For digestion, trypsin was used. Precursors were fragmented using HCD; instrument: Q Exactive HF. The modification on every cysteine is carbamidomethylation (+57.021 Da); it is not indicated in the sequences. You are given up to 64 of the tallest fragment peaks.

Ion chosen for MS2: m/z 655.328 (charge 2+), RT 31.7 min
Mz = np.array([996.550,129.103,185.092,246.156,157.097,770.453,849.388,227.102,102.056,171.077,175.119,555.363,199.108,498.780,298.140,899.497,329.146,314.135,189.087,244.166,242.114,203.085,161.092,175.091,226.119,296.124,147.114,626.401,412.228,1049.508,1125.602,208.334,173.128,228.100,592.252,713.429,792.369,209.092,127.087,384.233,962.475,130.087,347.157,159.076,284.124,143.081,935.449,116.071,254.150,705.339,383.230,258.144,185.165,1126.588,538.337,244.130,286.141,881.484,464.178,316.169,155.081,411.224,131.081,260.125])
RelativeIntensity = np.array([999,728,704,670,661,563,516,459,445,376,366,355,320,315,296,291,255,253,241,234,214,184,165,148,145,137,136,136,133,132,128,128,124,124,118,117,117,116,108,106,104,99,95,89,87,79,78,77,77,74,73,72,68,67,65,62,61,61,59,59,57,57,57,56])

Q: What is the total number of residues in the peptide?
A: 13 residues long.

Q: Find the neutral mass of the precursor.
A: In daltons, 1308.641, from (m/z − 1.00728) × 2.

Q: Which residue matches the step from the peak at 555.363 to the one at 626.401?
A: A gap of 71.038 fits alanine (A), residue mass 71.037.

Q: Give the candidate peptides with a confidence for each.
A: SPEPEGSAPALVR - fairly confident, 90%

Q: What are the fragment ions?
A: 102.056: E immonium, 157.097: a2+, 175.119: y1+, 185.092: b2+, 284.124: int PEG, 286.141: a3+, 296.124: b3-H2O+, 314.135: b3+, 498.780: y10++, 538.337: y5-NH3+, 555.363: y5+, 626.401: y6+, 713.429: y7+, 770.453: y8+, 881.484: y9-H2O+, 899.497: y9+, 996.550: y10+, 1125.602: y11+
Likely interfering peptide: TSASIGSLCADAR, charge 2, m/z 654.82; its peaks: 189.087: b2+, 246.156: y2+, 260.125: b3+, 347.157: b4+, 592.252: y5+, 705.339: y6+, 792.369: y7+, 849.388: y8+, 962.475: y9+, 1049.508: y10+